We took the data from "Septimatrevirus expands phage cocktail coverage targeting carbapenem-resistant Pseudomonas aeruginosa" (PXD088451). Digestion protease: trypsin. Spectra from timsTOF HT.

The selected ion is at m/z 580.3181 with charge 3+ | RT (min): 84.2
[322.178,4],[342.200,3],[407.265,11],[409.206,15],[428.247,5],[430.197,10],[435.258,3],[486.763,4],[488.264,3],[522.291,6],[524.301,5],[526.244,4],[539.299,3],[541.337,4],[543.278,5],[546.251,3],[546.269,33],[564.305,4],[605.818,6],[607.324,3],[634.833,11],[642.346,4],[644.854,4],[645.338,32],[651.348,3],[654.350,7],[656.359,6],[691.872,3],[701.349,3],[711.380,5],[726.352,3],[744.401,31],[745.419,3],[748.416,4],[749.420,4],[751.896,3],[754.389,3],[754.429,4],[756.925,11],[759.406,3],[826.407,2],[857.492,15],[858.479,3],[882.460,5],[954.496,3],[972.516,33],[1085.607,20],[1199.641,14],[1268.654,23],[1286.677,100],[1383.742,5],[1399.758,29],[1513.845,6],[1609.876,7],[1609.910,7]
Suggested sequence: EPLISNIDLVVHFDK - secure
Chemical formula: C80H127N19O24
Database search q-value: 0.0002
Precursor neutral mass: 1737.932 Da
Stretches of unproven order: F13-K15
Explained peaks: 1286.677 (y11), 972.516 (y8), 546.269 (y4), 645.338 (y5), 744.401 (y6), 1399.758 (y12), 1268.654 (y11-18), 1085.607 (y9), 409.206 (y3), 857.492 (y7), 1199.641 (y10), 634.833 (y11-18(2+)), 756.925 (y13(2+)), 430.197 (internal SNID), 1609.910 (y14), 654.350 (b6), 522.291 (b5-18), 882.460 (b8), 322.178 (b3-18), 486.763 (y8(2+)), 748.416 (y13-17(2+)), 749.420 (b7-18), 691.872 (y12-17(2+)), 954.496 (y8-18), 435.258 (b4-18)